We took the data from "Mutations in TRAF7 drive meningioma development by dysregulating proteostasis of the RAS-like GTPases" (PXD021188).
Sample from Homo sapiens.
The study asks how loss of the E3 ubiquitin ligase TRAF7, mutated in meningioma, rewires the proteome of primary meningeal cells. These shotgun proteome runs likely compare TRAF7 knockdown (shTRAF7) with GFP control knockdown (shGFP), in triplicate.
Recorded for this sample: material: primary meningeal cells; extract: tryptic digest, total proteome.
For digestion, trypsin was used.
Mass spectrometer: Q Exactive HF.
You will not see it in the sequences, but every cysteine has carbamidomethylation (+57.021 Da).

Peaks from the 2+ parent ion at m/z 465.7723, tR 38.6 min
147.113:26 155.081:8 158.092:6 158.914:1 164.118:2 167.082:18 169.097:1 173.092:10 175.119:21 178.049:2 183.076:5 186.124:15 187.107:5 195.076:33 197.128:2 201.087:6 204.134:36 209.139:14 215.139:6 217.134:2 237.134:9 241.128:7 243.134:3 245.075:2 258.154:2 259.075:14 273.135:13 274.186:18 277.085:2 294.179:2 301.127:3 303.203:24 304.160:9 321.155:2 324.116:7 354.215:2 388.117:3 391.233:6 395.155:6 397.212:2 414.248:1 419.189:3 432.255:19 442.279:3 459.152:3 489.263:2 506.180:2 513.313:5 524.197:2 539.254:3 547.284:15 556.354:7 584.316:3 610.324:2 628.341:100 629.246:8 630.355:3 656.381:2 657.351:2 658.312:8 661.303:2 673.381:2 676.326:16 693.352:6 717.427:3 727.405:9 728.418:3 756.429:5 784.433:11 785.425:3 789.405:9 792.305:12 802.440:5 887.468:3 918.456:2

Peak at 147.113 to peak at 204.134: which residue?
The gap amounts to 57.021; the matching residue is glycine (G) at residue mass 57.021.

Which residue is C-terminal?
Residue: lysine (K).

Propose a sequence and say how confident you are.
TRLAADVGK
Est. probability: 99%

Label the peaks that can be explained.
147.113  y(1)
204.134  y(2)
303.203  y(3)
489.263  y(5)
673.381  y(7)
258.154  b(2)
442.279  b(4)
513.313  b(5)
628.341  b(6)
727.405  b(7)
784.433  b(8)
186.124  y(2)-H2O
187.107  y(2)-NH3
241.128  b(2)-NH3
354.215  b(3)-NH3
610.324  b(6)-H2O

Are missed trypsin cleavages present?
The enzyme failed to cut after R2, giving a count of 1.

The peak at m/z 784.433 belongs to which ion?
Peak m/z 784.433 -> b(8): the first 8 residues (TRLAADVG), charge 1+.

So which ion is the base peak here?
m/z 628.341: b(6), the first 6 residues (TRLAAD), charge 1+.

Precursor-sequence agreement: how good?
Calculated m/z: 465.7720; error: +0.7 ppm.